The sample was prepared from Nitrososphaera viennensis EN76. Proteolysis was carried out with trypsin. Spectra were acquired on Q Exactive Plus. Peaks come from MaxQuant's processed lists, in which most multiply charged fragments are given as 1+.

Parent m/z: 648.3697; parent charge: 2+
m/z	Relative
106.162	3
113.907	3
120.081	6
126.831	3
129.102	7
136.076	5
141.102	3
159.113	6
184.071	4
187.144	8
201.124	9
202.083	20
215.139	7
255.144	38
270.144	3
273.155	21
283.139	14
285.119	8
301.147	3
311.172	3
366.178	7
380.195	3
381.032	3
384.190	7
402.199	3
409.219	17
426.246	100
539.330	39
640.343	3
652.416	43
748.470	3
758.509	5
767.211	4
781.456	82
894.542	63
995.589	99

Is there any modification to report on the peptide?
The answer is no.

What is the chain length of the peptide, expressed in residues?
The peptide is 13 residues long.

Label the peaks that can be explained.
{"b3-H2O": 184.071, "internal TL-CO": 187.144, "internal VT": 201.124, "b3": 202.083, "internal TL": 215.139, "y2-NH3": 255.144, "a4": 273.155, "b4-H2O": 283.139, "b4": 301.147, "b5-H2O": 384.190, "b5": 402.199, "y4-NH3": 409.219, "y4": 426.246, "y5": 539.330, "y6": 652.416, "y7": 781.456, "y8": 894.542, "y9": 995.589}

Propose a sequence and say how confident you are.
{"GGSVTLEIIPGPR": "almost certain"}

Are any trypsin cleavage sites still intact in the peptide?
None were missed.

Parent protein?
Small ribosomal subunit protein uS5 (rps5p, A0A060HQ02), residues 143 to 155.

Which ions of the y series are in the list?
y4, y5, y6, y7, y8 and y9.